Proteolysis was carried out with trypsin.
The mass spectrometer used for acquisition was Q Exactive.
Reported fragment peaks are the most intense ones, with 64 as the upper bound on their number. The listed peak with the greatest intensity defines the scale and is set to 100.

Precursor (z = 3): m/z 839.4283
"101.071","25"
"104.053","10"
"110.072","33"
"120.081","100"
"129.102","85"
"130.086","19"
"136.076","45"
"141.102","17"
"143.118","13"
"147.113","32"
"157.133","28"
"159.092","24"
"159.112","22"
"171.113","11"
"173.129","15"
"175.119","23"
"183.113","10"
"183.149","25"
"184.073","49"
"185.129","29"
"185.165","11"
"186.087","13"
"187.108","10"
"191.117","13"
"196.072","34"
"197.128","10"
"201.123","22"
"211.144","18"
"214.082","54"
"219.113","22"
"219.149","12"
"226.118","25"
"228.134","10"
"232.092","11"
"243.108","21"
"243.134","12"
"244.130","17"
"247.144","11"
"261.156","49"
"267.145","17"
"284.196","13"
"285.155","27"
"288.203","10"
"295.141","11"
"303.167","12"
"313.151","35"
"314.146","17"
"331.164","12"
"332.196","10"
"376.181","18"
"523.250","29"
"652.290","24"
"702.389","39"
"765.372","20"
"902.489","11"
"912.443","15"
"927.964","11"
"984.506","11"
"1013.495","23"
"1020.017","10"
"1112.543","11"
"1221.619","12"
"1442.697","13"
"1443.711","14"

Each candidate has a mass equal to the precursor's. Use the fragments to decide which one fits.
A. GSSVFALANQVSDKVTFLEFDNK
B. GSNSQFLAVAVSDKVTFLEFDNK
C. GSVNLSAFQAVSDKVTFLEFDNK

A, i.e. GSSVFALANQVSDKVTFLEFDNK.

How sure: very strong
Fragment annotation:
m/z 101.071: imm. Q
m/z 120.081: imm. F
m/z 129.102: y1-H2O
m/z 130.086: y1-NH3
m/z 147.113: y1
m/z 214.082: b3-H2O
m/z 232.092: b3
m/z 244.130: y2-NH3
m/z 261.156: y2
m/z 303.167: a4
m/z 313.151: b4-H2O
m/z 314.146: int(ANQ)
m/z 331.164: b4
m/z 332.196: int(FAL)
m/z 376.181: y3
m/z 523.250: y4
m/z 652.290: y5
m/z 765.372: y6
m/z 912.443: y7
m/z 927.964: y16 2+
m/z 984.506: y17 2+
m/z 1013.495: y8
m/z 1020.017: y18 2+
m/z 1112.543: y9
m/z 1221.619: y22-NH3 2+
m/z 1442.697: y12
m/z 1443.711: y12 13C